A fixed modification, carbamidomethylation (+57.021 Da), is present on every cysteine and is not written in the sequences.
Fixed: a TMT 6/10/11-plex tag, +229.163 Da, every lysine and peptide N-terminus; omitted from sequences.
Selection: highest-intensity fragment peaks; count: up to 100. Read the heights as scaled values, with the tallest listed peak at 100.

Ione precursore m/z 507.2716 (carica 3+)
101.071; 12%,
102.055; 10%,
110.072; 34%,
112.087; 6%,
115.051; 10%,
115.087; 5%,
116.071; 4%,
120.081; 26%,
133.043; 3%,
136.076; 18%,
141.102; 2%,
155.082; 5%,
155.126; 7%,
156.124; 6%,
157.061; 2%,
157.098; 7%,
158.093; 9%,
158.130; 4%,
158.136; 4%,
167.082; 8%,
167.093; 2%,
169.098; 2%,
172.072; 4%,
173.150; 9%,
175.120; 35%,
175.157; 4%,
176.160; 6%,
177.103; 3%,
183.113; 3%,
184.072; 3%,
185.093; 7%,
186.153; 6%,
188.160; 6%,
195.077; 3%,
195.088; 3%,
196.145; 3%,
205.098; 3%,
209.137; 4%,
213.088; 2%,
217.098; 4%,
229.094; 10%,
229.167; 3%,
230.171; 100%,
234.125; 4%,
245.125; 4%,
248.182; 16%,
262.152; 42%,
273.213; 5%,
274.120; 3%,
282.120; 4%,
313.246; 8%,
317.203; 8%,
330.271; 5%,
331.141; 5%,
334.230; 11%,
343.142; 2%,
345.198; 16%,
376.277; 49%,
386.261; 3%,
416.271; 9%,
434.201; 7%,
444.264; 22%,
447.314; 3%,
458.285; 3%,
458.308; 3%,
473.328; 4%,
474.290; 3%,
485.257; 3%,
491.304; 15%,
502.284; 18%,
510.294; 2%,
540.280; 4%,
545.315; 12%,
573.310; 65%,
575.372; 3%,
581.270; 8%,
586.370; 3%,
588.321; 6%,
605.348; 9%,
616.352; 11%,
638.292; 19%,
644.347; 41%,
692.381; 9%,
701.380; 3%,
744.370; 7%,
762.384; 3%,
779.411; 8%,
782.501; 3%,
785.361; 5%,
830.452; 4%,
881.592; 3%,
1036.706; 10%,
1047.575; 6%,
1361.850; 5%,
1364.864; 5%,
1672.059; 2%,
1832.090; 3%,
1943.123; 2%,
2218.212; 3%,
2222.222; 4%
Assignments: 376.28 [y1], 491.30 [y2], 605.35 [y3], 692.38 [y4], 779.41 [y5], 345.20 [b1], 444.26 [b2], 573.31 [b3], 644.35 [b4], 588.32 [y3-17], 762.38 [y5-17], 317.20 [a1], 416.27 [a2], 545.32 [a3], 616.35 [a4], 102.06 [immonium E], 230.17 [tag ion]
Candidate: DVEAPSSNDK
Confidence: very high
Other contenders: none in contention
Modifications: only the fixed ones
Chemical formula: C58[13C]8H108N14[15N]2O24
Intensity explained: 41%
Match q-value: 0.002
Taxon: Homo sapiens
Neutral mass: 1518.793 Da
Order not fixed by the main ion series: none

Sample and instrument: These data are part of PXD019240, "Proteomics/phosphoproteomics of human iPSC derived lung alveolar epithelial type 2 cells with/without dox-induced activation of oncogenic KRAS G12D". Organism: Homo sapiens. Experimental condition: strain: iPSC line with NKX2-1 GFP and SFTPC tdTomato reporters; material: iPSC-derived alveolar epithelial type 2 cells; genotype: doxycycline-inducible KRAS G12D in AAVS1; extract: whole proteome; tmt mix: doxycycline vs vehicle. The sample was digested using trypsin. Data were collected on Q Exactive HF-X. Multiply charged fragments may be listed at their singly charged m/z, since the data were charge-deconvoluted.